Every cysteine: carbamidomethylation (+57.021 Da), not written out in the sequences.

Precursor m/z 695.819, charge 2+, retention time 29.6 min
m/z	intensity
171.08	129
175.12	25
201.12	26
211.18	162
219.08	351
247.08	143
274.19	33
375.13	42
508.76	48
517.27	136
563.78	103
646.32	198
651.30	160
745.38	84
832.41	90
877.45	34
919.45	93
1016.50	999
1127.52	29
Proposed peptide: DMQPSSVEGGEVR, 0.99
Molecular formula: C55H91N17O23S; Calculated monoisotopic mass: 1389.6194 Da; Matched intensity: 82%; Bond coverage: 9 of 12; Protein's organism: Brucella abortus; Residues whose order the peaks leave open: D1-M2, G9-E11
Fragment assignments: {"1016.50": "y_10", "219.08": "a_2", "646.32": "y_6", "247.08": "b_2", "517.27": "y_5", "563.78": "y_11-H2O++", "919.45": "y_9", "832.41": "y_8", "745.38": "y_7", "508.76": "y_10++", "375.13": "b_3", "274.19": "y_2", "1127.52": "y_11-NH3", "175.12": "y_1"}

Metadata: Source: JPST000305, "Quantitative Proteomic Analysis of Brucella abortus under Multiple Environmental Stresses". The specimen is from Brucella abortus. Proteins were digested with trypsin. MS instrument: Q Exactive.